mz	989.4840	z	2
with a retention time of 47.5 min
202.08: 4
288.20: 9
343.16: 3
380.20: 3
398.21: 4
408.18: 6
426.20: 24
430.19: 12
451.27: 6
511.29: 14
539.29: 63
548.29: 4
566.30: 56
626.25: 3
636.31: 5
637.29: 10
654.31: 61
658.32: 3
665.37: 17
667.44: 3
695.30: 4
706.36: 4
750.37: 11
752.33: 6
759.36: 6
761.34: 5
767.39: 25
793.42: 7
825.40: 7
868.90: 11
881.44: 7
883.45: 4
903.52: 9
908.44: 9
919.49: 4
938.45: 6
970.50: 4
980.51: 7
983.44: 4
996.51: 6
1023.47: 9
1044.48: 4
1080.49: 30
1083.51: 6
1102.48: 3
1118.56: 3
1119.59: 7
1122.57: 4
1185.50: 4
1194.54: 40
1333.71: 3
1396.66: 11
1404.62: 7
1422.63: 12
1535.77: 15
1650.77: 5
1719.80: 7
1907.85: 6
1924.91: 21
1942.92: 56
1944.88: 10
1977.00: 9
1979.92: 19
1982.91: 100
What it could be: {"QISNLDLNGDDQVDYLR": "99%"}
Elemental formula: C83H132N24O32
Theoretical neutral mass: 1976.9439 Da
Precursor mass error: +4.8 ppm
Bond coverage: 13 of 16
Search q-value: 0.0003
Neutral mass: 1976.953 Da
Termini: one end was not made by the enzyme
Ion assignments:
- 288.20: y2
- 451.27: y3
- 566.30: y4
- 665.37: y5
- 793.42: y6
- 908.44: y7
- 1023.47: y8
- 1080.49: y9
- 1194.54: y10
- 654.31: y11^2
- 1422.63: y12
- 825.40: y14^2
- 868.90: y15^2
- 548.29: y4-H2O
- 1404.62: y12-H2O
- 759.36: y13-H2O^2
- 1719.80: y15-NH3
- 426.20: b4-NH3
- 539.29: b5-NH3
- 767.39: b7-NH3
- 881.44: b8-NH3
- 938.45: b9-NH3
- 343.16: int(NLD)
- 430.19: int(SNLD)

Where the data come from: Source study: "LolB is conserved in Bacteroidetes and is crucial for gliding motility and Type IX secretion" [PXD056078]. The sample was prepared from Flavobacterium johnsoniae. Protease: trypsin. Recorded on timsTOF Pro.